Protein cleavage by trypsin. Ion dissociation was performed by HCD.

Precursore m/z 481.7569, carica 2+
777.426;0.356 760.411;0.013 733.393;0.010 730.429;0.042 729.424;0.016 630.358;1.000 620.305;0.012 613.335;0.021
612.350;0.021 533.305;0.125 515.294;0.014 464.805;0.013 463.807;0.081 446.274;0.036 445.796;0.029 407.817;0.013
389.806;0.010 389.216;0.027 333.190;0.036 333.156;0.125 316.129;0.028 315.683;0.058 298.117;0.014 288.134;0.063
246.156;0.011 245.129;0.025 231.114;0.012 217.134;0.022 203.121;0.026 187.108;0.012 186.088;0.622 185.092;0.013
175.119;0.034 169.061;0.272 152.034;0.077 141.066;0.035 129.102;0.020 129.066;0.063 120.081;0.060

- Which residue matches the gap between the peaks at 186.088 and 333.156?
  Gap: 147.068 | Match: phenylalanine (F) | Residue mass: 147.068

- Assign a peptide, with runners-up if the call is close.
  GQFPSLSAR
Probability: 0.99
Other candidates: none

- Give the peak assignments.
  120.081 is imm F; 169.061 is b2-NH3; 175.119 is y1; 185.092 is int PS; 186.088 is b2; 217.134 is int FP-CO; 245.129 is int FP; 246.156 is y2; 315.683 is y6^2; 316.129 is b3-NH3; 333.156 is b3; 333.190 is y3; 389.216 is y7^2; 446.274 is y4; 515.294 is y5-H2O; 533.305 is y5; 612.350 is y6-H2O; 613.335 is y6-NH3; 630.358 is y6; 777.426 is y7

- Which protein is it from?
  Cilia- and flagella-associated protein 410 (CFAP410, O43822), residues 197 to 205.